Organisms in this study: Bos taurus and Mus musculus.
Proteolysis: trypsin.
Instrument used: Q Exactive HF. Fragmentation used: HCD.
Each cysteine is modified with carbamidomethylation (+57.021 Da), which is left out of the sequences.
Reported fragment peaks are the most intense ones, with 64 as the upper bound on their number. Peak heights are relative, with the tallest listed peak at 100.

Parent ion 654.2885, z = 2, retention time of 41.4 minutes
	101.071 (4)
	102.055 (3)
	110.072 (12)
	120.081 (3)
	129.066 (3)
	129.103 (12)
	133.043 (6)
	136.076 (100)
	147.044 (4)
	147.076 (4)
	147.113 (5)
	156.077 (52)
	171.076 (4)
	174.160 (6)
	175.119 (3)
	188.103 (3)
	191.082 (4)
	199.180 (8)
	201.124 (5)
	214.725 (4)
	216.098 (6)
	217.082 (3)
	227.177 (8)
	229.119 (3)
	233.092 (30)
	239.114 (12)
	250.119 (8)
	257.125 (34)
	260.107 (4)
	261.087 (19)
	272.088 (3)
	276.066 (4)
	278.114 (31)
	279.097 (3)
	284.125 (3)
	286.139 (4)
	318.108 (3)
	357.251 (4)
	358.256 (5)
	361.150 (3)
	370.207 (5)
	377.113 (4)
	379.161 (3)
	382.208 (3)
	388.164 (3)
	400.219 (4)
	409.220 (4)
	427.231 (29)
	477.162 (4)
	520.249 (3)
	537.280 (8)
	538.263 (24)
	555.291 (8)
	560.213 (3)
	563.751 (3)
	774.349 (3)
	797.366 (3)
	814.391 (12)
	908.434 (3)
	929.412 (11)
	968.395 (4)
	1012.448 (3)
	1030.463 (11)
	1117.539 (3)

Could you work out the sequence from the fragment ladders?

The precursor, m/z 654.2885 with charge state 2+, has neutral mass 1306.562 Da.

y ladder as read from the C-terminus, with water plus a proton (19.018) as the base:
y1 156.077: +137.059 = H
y2 257.125: +101.048 = T
y3 370.207: +113.082 = L/I
y4 427.231: +57.024 = G
y5 555.291: +128.060 = Q
y7 814.391: +259.100 = possibly C(+57.02) + V, or M + Q (order not shown)
y8 929.412: +115.021 = D
y9 1030.463: +101.051 = T
From the last y ion to the whole peptide (MH+): 277.11 = possibly N + Y (order not shown)

Here is the b series, read from the N-terminus and starting from a proton (1.007):
b2 278.114: +277.107 = possibly N + Y (order not shown)
b3 379.161: +101.047 = T

Partial sequence: <277.107>TD<259.100>QGLTH. Mass does not tell L from I, so L stands for either.

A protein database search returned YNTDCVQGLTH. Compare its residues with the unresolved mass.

277.107 = YN (calculated 277.106)
259.100 = C[+57.0215]V (calculated 259.099)
Whole peptide: calculated 1306.561 Da, measured 1306.562.

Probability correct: 99%
Peak labels:
m/z 156.077: y1
m/z 257.125: y2
m/z 370.207: y3
m/z 427.231: y4
m/z 555.291: y5
m/z 814.391: y7
m/z 929.412: y8
m/z 1030.463: y9
m/z 278.114: b2
m/z 379.161: b3
m/z 239.114: y2-H2O
m/z 409.220: y4-H2O
m/z 537.280: y5-H2O
m/z 538.263: y5-NH3
m/z 797.366: y7-NH3
m/z 1012.448: y9-H2O
m/z 563.751: y10-H2O 2+
m/z 261.087: b2-NH3
m/z 361.150: b3-H2O
m/z 477.162: b4-NH3
m/z 250.119: a2
m/z 188.103: int(NT-CO)
m/z 216.098: int(NT)
m/z 217.082: int(TD)
m/z 260.107: int(CV)
m/z 276.066: int(DC)
m/z 377.113: int(TDC)
m/z 388.164: int(CVQ)
m/z 400.219: int(QGLT)
m/z 101.071: Q immonium
m/z 110.072: H immonium
m/z 133.043: C(cam) immonium
m/z 136.076: Y immonium